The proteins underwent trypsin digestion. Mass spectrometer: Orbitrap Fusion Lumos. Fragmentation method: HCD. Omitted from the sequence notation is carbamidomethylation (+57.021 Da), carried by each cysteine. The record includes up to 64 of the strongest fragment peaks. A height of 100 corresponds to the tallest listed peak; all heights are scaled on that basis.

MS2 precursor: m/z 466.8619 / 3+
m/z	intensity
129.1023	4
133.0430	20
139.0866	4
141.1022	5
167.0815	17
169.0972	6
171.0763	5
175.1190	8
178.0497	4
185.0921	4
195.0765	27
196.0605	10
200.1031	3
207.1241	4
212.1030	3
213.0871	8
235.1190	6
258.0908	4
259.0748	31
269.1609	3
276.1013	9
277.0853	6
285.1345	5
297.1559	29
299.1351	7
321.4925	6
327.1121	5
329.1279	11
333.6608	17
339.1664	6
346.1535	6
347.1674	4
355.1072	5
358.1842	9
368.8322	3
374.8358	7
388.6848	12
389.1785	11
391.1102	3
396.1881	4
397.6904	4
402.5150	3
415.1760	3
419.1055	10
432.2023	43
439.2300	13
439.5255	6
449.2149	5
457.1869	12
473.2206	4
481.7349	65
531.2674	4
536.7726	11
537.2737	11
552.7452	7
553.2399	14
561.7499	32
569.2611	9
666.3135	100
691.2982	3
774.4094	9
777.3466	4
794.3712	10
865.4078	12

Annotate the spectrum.
| m/z | ion |
|---|---|
| 175.1190 | y1 |
| 432.2023 | y3 |
| 569.2611 | y4 |
| 285.1345 | y4^2 |
| 666.3135 | y5 |
| 333.6608 | y5^2 |
| 794.3712 | y6 |
| 397.6904 | y6^2 |
| 865.4078 | y7 |
| 481.7349 | y8^2 |
| 321.4925 | y8^3 |
| 561.7499 | y9^2 |
| 374.8358 | y9^3 |
| 277.0853 | b2 |
| 415.1760 | y3-NH3 |
| 777.3466 | y6-NH3 |
| 389.1785 | y6-NH3^2 |
| 473.2206 | y8-NH3^2 |
| 553.2399 | y9-NH3^2 |
| 213.0871 | b2-CH4SO |
| 259.0748 | b2-H2O |
| 419.1055 | b3-H2O |
| 141.1022 | int PA-CO |
| 169.0972 | int PA |
| 200.1031 | int AQ |
| 207.1241 | int PH-CO |
| 235.1190 | int PH |
| 258.0908 | int CP |
| 297.1559 | int PAQ |
| 329.1279 | int CPA |
| 457.1869 | int CPAQ |
| 531.2674 | int PAQPH |
| 133.0430 | imm. C(cam) |

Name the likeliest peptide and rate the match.
#1 EM[Oxidation]CPAQPHPCR | 0.99